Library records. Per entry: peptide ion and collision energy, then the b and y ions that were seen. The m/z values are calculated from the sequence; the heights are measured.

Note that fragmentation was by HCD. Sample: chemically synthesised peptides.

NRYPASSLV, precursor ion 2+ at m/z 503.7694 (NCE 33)
* (118.086 18.0) (y1)
* (231.170 13.9) (y2)
* (266.137 14.1) (b4++)
* (271.151 10.0) (b2)
* (301.656 7.6) (b5++)
* (318.202 0.6) (y3)
* (345.172 1.3) (b6++)
* (388.688 3.6) (b7++)
* (434.215 26.3) (b3)
* (445.230 1.0) (b8++)
* (531.267 0.7) (b4)
* (573.324 0.7) (y6)
* (602.305 20.7) (b5)
* (689.337 15.6) (b6)
* (776.369 100.0) (b7)
* (889.453 23.1) (b8)

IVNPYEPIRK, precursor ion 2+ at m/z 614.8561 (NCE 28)
* (147.113 5.1) (y1)
* (213.160 36.3) (b2)
* (303.214 1.1) (y2)
* (327.203 23.5) (b3)
* (403.232 5.2) (y6++)
* (451.758 38.4) (y7++)
* (508.780 62.3) (y8++)
* (513.351 23.8) (y4)
* (558.314 8.8) (y9++)
* (587.319 1.6) (b5)
* (642.393 13.1) (y5)
* (716.361 1.3) (b6)
* (805.457 13.6) (y6)
* (902.509 100.0) (y7)
* (1016.552 50.2) (y8)
* (1082.599 1.3) (b9)
* (1115.621 2.9) (y9)

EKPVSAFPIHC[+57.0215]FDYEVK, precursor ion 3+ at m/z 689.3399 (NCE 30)
* (147.113 73.2) (y1)
* (246.181 41.1) (y2)
* (258.145 23.4) (b2)
* (355.198 32.7) (b3)
* (538.287 30.2) (y4)
* (549.240 15.6) (y8++)
* (654.308 49.5) (y10++)
* (727.842 27.5) (y11++)
* (759.404 10.9) (b7)
* (763.361 21.4) (y12++)
* (806.877 72.5) (y13++)
* (856.411 27.2) (y14++)
* (904.937 100.0) (y15++)
* (960.413 24.1) (y7)
* (1097.472 23.4) (y8)
* (1210.556 13.3) (y9)
* (1307.609 48.2) (y10)

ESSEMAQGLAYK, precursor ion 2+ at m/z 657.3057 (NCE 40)
* (147.113 100.0) (y1)
* (217.082 90.3) (b2)
* (304.114 11.1) (b3)
* (310.176 70.6) (y2)
* (381.213 71.7) (y3)
* (433.157 7.1) (b4)
* (494.297 17.2) (y4)
* (551.319 56.7) (y5)
* (679.377 19.8) (y6)
* (750.414 57.2) (y7)
* (881.455 32.7) (y8)
* (1097.530 9.5) (y10)

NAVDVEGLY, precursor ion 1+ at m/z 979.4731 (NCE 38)
* (182.081 12.6) (y1)
* (186.087 100.0) (b2)
* (285.156 71.7) (b3)
* (295.165 3.8) (y2)
* (352.187 1.0) (y3)
* (400.183 59.4) (b4)
* (499.251 3.9) (b5)
* (628.294 0.7) (b6)
* (685.315 0.6) (b7)

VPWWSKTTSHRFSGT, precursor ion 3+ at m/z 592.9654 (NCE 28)
* (120.066 8.6) (y1)
* (177.087 1.5) (y2)
* (197.128 16.8) (b2)
* (264.119 0.8) (y3)
* (352.677 5.3) (y6++)
* (383.208 5.9) (b3)
* (396.193 3.5) (y7++)
* (411.187 1.0) (y4)
* (446.717 3.0) (y8++)
* (493.758 1.5) (b8++)
* (497.241 6.1) (y9++)
* (561.289 7.2) (y10++)
* (567.289 6.7) (y5)
* (569.287 2.0) (b4)
* (604.805 26.8) (y11++)
* (683.854 1.3) (b11++)
* (697.844 83.9) (y12++)
* (704.347 8.1) (y6)
* (784.414 1.4) (b6)
* (790.884 100.0) (y13++)
* (791.379 90.4) (y7)
* (829.415 3.4) (b14++)
* (839.410 49.7) (y14++)
* (892.427 7.5) (y8)
* (993.475 7.6) (y9)
* (1121.570 1.7) (y10)
* (1208.602 4.4) (y11)